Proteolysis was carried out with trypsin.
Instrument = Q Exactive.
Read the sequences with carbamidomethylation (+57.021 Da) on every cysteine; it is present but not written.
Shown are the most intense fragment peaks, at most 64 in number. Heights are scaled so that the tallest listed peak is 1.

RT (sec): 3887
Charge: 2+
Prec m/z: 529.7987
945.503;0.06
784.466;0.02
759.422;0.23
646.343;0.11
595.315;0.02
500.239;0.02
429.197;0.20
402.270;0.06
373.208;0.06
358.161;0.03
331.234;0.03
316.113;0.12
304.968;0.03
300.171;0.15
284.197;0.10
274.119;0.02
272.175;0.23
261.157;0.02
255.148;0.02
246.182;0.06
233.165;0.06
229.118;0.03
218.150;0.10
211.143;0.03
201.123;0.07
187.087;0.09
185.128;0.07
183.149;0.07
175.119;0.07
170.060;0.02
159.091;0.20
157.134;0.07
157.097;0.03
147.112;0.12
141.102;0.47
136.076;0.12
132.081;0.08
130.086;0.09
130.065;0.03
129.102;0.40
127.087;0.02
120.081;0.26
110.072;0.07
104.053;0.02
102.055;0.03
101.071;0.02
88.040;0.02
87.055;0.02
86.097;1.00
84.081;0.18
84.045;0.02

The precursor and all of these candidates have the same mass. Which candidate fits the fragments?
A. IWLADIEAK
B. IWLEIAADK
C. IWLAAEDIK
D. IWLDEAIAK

D.

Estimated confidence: 99%
Identified fragments: Imm-E-H2O (84.045), Imm-K-NH3 (84.081), Imm-L/I (86.097), Imm-D (88.040), Imm-E (102.055), y1-H2O (129.102), y1-NH3 (130.086), y1 (147.112), int AI-CO (157.134), Imm-W (159.091), int AI (185.128), y2-NH3 (201.123), y2 (218.150), int LD (229.118), a2 (272.175), b2 (300.171), int DEA (316.113), y3 (331.234), int LDE (358.161), y4 (402.270), int LDEA (429.197), y6 (646.343), y7 (759.422), y8 (945.503)